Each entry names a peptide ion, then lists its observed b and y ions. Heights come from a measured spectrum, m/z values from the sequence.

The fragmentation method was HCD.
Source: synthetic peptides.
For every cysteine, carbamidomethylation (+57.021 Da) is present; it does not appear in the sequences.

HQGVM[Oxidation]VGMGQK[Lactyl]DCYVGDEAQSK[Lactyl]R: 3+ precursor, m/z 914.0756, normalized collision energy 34
175.12 (100) "y1+"
266.12 (18) "b2+"
375.24 (23) "y2+"
422.21 (44) "b4+"
462.27 (61) "y3+"
569.25 (13) "b5+"
590.33 (30) "y4+"
661.36 (58) "y5+"
668.32 (21) "b6+"
725.34 (29) "b7+"
856.38 (30) "b8+"
905.43 (18) "y7+"
913.40 (17) "b9+"
962.45 (63) "y8+"
1041.46 (42) "b10+"
1061.52 (18) "y9+"
1241.58 (17) "b11+"

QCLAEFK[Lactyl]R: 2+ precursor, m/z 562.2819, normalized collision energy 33
175.12 (100) "y1+"
375.24 (10) "y2+"
522.30 (27) "y3+"
651.35 (43) "y4+"
722.38 (84) "y5+"
835.47 (67) "y6+"

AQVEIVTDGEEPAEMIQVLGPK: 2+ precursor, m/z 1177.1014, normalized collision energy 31
200.10 (62) "b2+"
244.17 (17) "y2+"
299.17 (77) "b3+"
301.19 (79) "y3+"
414.27 (44) "y4+"
428.21 (78) "b4+"
513.34 (7) "y5+"
541.30 (100) "b5+"
640.37 (12) "b6+"
641.40 (17) "y6+"
885.52 (4) "y8+"
1014.57 (3) "y9+"
1085.60 (13) "y10+"
1182.66 (16) "y11+"

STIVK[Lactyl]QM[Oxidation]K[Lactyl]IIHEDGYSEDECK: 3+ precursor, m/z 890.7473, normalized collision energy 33
147.11 (100) "y1+"
189.09 (63) "b2+"
302.17 (82) "b3+"
401.24 (29) "b4+"

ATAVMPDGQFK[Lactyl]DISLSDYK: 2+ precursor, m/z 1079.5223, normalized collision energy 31
147.11 (25) "y1+"
173.09 (9) "b2+"
244.13 (45) "b3+"
310.18 (15) "y2+"
343.20 (69) "b4+"
425.20 (4) "y3+"
474.24 (15) "b5+"
512.24 (17) "y4+"
571.29 (3) "b6+"
625.32 (8) "y5+"
644.33 (1) "y10++"
667.31 (1) "b12++"
686.32 (1) "b7+"
712.35 (15) "y6+"
743.34 (5) "b8+"
794.38 (1) "y13++"
825.44 (7) "y7+"
842.91 (100) "y14++"
908.43 (10) "y15++"
940.46 (4) "y8+"
957.96 (2) "y16++"
993.48 (1) "y17++"
1006.47 (1) "b18++"
1018.47 (1) "b10+"
1140.58 (6) "y9+"
1218.58 (1) "b11+"
1287.65 (16) "y10+"
1446.69 (1) "b13+"
1472.73 (7) "y12+"
1587.75 (5) "y13+"
1684.81 (45) "y14+"

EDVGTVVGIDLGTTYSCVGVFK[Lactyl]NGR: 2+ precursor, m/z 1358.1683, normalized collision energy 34
175.12 (100) "y1+"
232.14 (22) "y2+"
245.08 (41) "b2+"
346.18 (28) "y3+"
502.21 (26) "b5+"
546.30 (35) "y4+"
693.37 (71) "y5+"
849.46 (49) "y7+"

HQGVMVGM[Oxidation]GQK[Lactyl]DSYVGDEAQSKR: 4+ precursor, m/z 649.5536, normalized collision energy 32
175.12 (50) "y1+"
211.61 (3) "b4++"
259.66 (1) "y4++"
266.12 (39) "b2+"
277.13 (8) "b5++"
295.17 (4) "y5++"
303.21 (6) "y2+"
323.15 (4) "b3+"
355.18 (34) "b7++"
359.70 (29) "y6++"
390.25 (15) "y3+"
417.21 (8) "y7++"
422.21 (50) "b4+"
428.69 (8) "b8++"
445.72 (22) "y8++"
457.20 (5) "b9++"
495.25 (21) "y9++"
518.30 (19) "y4+"
536.24 (9) "b14+++"
553.26 (86) "b5+"
569.26 (3) "b15+++"
576.79 (8) "y10++"
589.34 (28) "y5+"
620.30 (21) "y11++"
621.29 (8) "b11++"
652.32 (42) "b6+"
677.82 (52) "y12++"
693.30 (1) "b19+++"
709.35 (76) "b7+"
718.38 (42) "y6+"
725.33 (2) "y19+++"
758.36 (13) "y20+++"
777.87 (47) "y13++"
833.41 (45) "y7+"
841.90 (6) "y14++"
853.39 (10) "b15++"
856.38 (10) "b8+"
870.41 (43) "y15++"
890.43 (100) "y8+"
913.40 (8) "b9+"
939.41 (1) "b17++"
972.44 (18) "y17++"
989.50 (45) "y9+"
1021.98 (3) "y18++"
1041.46 (3) "b10+"
1152.56 (8) "y10+"
1239.60 (10) "y11+"
1241.58 (2) "b11+"
1354.62 (4) "y12+"
1356.60 (5) "b12+"
1554.74 (5) "y13+"
1739.82 (1) "y15+"

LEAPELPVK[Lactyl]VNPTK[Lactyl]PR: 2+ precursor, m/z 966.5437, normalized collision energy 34
175.12 (7) "y1+"
243.13 (12) "b2+"
272.17 (14) "y2+"
314.17 (6) "b3+"
411.22 (4) "b4+"
472.29 (2) "y3+"
540.27 (5) "b5+"
573.34 (1) "y4+"
640.37 (6) "y10++"
653.35 (4) "b6+"
670.39 (17) "y5+"
696.91 (3) "y11++"
784.43 (20) "y6+"
809.96 (2) "y13++"
883.50 (16) "y7+"
1083.62 (13) "y8+"
1182.68 (6) "y9+"
1262.70 (2) "b11+"
1279.74 (100) "y10+"
1392.82 (9) "y11+"
1521.86 (3) "y12+"
1618.92 (5) "y13+"

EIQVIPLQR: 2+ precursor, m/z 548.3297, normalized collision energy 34
175.12 (16) "y1+"
243.13 (5) "b2+"
257.16 (9) "y4++"
303.18 (3) "y2+"
313.70 (1) "y5++"
371.19 (15) "b3+"
416.26 (2) "y3+"
470.26 (4) "b4+"
513.31 (100) "y4+"
626.40 (42) "y5+"
725.47 (37) "y6+"
853.53 (29) "y7+"